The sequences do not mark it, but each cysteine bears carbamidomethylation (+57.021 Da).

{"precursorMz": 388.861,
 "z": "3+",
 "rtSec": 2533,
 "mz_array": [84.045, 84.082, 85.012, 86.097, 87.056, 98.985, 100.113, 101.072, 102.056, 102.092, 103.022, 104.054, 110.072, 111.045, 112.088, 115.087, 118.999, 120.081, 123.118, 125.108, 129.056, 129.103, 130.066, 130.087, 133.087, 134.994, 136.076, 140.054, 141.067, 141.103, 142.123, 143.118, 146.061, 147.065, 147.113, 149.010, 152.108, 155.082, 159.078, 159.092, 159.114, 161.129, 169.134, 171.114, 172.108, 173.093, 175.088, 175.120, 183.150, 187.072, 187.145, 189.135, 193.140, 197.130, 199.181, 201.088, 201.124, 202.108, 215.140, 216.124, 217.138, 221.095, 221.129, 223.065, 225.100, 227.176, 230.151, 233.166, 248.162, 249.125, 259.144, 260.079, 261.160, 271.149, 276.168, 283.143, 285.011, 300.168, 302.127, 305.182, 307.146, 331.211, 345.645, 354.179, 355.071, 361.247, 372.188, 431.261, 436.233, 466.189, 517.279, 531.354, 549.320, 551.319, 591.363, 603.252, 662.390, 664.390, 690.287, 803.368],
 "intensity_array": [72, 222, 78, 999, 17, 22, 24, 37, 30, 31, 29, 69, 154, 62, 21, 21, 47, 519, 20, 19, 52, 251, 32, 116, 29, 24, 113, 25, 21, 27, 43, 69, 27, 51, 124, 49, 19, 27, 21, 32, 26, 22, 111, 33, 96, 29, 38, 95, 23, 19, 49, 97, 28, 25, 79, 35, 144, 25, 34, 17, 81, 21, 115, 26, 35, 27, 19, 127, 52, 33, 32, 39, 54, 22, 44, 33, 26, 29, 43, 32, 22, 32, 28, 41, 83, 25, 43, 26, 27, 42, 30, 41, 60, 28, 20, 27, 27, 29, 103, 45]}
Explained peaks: 86.097 is imm(L/I); 120.081 is imm(F); 110.072 is imm(H); 690.287 is y5; 175.120 is y1; 104.054 is imm(M); 187.145 is a2; 803.368 is y6; 302.127 is y4 2+; 466.189 is y3; 215.140 is b2; 345.645 is y5 2+; 603.252 is y4; 197.130 is b2-H2O; 112.088 is imm(R-NH3)
Possible identities:
- LTFLSHCMR | very high, 98%
PTMs: only the fixed ones
Formula: C50H81N15O13S2
Calculated monoisotopic mass: 1163.5580 Da
Cleavages seen: 6 of 8
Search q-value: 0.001
Source protein: Replicative DNA helicase (dnaB, Q1Q7I3)
Taxon: Kuenenia stuttgartiensis
Observed mass: 1163.561 Da
Order not shown by the fragments: L1-T2, C7-M8

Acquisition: Species listed for the study: Candidatus Kuenenia stuttgartensis and Candidatus Brocadia sapporoensis. Experimental condition: material: enrichment culture biomass. Digestion enzyme: trypsin. The spectra come from Q Exactive, and fragmentation was by HCD.